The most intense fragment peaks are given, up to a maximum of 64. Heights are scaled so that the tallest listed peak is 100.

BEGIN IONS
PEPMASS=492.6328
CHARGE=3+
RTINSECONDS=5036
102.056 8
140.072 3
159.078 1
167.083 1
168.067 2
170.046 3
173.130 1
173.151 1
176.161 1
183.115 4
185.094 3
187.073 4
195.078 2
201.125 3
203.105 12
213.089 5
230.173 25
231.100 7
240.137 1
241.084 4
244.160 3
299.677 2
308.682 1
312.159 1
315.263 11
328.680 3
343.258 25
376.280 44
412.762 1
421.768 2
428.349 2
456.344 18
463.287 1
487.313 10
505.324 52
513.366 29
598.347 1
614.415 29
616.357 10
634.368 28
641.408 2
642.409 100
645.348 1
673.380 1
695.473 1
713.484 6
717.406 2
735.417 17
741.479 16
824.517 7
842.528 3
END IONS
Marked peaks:
| m/z | ion |
|---|---|
| 376.280 | y1 +K[TMT6plex] |
| 505.324 | y2 +E |
| 634.368 | y3 +E |
| 735.417 | y4 +T |
| 343.258 | b1 +[TMT6plex]-I |
| 456.344 | b2 +I |
| 513.366 | b3 +G |
| 642.409 | b4 +E |
| 741.479 | b5 +V |
| 842.528 | b6 +T |
| 487.313 | y2-H2O |
| 244.160 | y2-H2O++ |
| 616.357 | y3-H2O |
| 308.682 | y3-H2O++ |
| 717.406 | y4-H2O |
| 824.517 | b6-H2O |
| 315.263 | a1 |
| 428.349 | a2 |
| 614.415 | a4 |
| 713.484 | a5 |
| 159.078 | internal GE-CO |
| 173.130 | internal VT-CO |
| 183.115 | internal VT-H2O |
| 187.073 | internal GE |
| 201.125 | internal VT |
| 203.105 | internal TE-CO |
| 213.089 | internal TE-H2O |
| 231.100 | internal TE |
| 102.056 | imm E |
| 230.173 | intact tag |
Likeliest peptide: [TMT6plex]-IIGEVTEEK[TMT6plex] - almost certain
Mods: a TMT 6/10/11-plex tag on the N-terminus and a TMT 6/10/11-plex tag on K9
Molecular formula: C60[13C]8H116N12[15N]2O21
Monoisotopic mass: 1474.8649 Da
Error: +7.9 ppm
Intensity explained: 93%
Bonds covered: 8 of 8
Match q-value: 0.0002
Residues the ladder does not order: none

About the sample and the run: Origin (species): Desulfitobacterium hafniense DCB-2. Sample details: strain: DCB-2; material: cells; extract: OFF-Gel peptide fraction; fraction: 01. Proteins were proteolysed with trypsin. The spectra come from Orbitrap Fusion Lumos, and fragmentation was by HCD.